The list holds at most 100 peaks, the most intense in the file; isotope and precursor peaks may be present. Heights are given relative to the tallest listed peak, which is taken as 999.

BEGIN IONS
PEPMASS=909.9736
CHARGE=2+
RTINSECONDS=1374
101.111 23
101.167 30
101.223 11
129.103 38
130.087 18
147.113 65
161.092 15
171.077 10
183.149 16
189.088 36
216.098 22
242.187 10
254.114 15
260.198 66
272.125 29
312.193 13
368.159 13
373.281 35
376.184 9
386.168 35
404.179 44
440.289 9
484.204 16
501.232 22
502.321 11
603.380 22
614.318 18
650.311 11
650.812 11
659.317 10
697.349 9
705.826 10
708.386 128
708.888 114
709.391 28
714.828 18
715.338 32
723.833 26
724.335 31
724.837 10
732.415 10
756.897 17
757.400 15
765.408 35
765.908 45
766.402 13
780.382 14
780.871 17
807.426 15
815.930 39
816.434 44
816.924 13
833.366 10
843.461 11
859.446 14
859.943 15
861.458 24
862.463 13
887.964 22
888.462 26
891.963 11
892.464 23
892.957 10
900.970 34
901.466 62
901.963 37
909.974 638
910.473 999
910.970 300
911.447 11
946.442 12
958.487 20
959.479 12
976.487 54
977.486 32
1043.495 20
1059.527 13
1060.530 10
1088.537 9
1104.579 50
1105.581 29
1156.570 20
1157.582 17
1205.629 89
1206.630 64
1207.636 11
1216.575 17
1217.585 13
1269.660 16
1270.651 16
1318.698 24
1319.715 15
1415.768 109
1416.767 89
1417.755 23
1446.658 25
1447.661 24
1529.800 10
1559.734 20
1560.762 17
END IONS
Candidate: TSTNPITKDEETELLK
Match confidence: moderate, 75%
Close rivals: TSTNPITKDEETELIK (very weak, 25%)
The I/L forms fit the peaks equally well.
Measured neutral mass: 1817.933 Da
Interpreted peaks, assuming the first: y1-H2O = 129.103; y1-NH3 = 130.087; y1 = 147.113; a2 = 161.092; b2-H2O = 171.077; b2 = 189.088; int(TN) = 216.098; y2-H2O = 242.187; y2 = 260.198; b3-H2O = 272.125; int(PIT) = 312.193; y3 = 373.281; a4 = 376.184; b4-H2O = 386.168; b4 = 404.179; int(PITK) = 440.289; b5-NH3 = 484.204; b5 = 501.232; y4 = 502.321; y5 = 603.380; b6 = 614.318; b12-H2O++ = 650.311; b12-H2O++ isotope = 650.812; b12++ = 659.317; b7-H2O = 697.349; y12++ = 708.386; y12++ isotope = 708.888; y12++ 2nd isotope = 709.391; b13-H2O++ = 714.828; b13++ = 723.833; b13++ isotope = 724.335; b13++ 2nd isotope = 724.837; y6 = 732.415; y13-NH3++ = 756.897; y13-NH3++ isotope = 757.400; y13++ = 765.408; y13++ isotope = 765.908; b14++ = 780.382; y14-NH3++ = 807.426; y14++ = 815.930; y14++ isotope = 816.434; b8 = 843.461; y15++ = 859.446; y15++ isotope = 859.943; y7 = 861.458; y7 isotope = 862.463; parent-H2O++ = 900.970; parent-NH3++ = 901.466; parent-NH3++ isotope = 901.963; parent++ = 909.974; parent++ isotope = 910.473; parent++ 2nd isotope = 910.970; b9 = 958.487; y8 = 976.487; y8 isotope = 977.486; y9 = 1104.579; y9 isotope = 1105.581; y10 = 1205.629; y10 isotope = 1206.630; y10 2nd isotope = 1207.636; b11 = 1216.575; b11 isotope = 1217.585; y11 = 1318.698; y12 = 1415.768; y12 isotope = 1416.767; b13 = 1446.658; b13 isotope = 1447.661; y13 = 1529.800; b14 = 1559.734

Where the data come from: The study covers Nitratidesulfovibrio vulgaris str. Hildenborough and Methanococcus maripaludis S2. Conditions of this sample: treatment: monoculture; material: whole cells; medium: CCMA medium, anaerobic, 37 °C; time: stationary phase. The proteins had been digested by trypsin. Instrument: Orbitrap Exploris 480 (fragmentation by HCD).